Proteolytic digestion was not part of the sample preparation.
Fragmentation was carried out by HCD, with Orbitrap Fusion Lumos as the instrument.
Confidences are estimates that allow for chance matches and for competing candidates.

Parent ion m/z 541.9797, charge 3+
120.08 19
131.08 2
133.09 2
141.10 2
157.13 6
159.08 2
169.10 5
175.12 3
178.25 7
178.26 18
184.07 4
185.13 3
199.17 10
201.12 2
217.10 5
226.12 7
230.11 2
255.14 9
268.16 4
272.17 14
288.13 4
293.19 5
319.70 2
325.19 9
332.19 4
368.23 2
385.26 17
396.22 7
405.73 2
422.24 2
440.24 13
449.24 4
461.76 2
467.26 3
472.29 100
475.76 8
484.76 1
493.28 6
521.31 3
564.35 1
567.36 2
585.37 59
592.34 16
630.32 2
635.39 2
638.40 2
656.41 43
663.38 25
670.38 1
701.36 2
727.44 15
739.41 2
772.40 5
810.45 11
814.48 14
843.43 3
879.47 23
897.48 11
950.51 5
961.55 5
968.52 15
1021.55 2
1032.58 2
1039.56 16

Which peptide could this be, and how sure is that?
- APVPQVAFSAALSLPR, 0.98

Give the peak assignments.
mz,ion
120.08,imm(F)
131.08,int(SA-CO)
141.10,a(2)+
157.13,int(AL-CO)
159.08,int(SA)
169.10,b(2)+
175.12,y(1)+
185.13,int(AL)
201.12,int(LS)
226.12,int(PQ)
230.11,int(SAA)
255.14,y(2)-NH3+
268.16,b(3)+
272.17,y(2)+
293.19,y(5)++
319.70,y(6)-H2O++
325.19,int(VPQ)
368.23,y(3)-NH3+
385.26,y(3)+
396.22,int(PQVA)
422.24,int(PVPQ)
472.29,y(4)+
493.28,b(5)+
521.31,int(PVPQV)
564.35,a(6)+
567.36,y(5)-H2O+
585.37,y(5)+
592.34,b(6)+
630.32,int(PQVAFS)
635.39,a(7)+
638.40,y(6)-H2O+
656.41,y(6)+
663.38,b(7)+
727.44,y(7)+
810.45,b(8)+
814.48,y(8)+
879.47,b(9)-H2O+
897.48,b(9)+
950.51,b(10)-H2O+
961.55,y(9)+
968.52,b(10)+
1021.55,b(11)-H2O+
1032.58,y(10)+
1039.56,b(11)+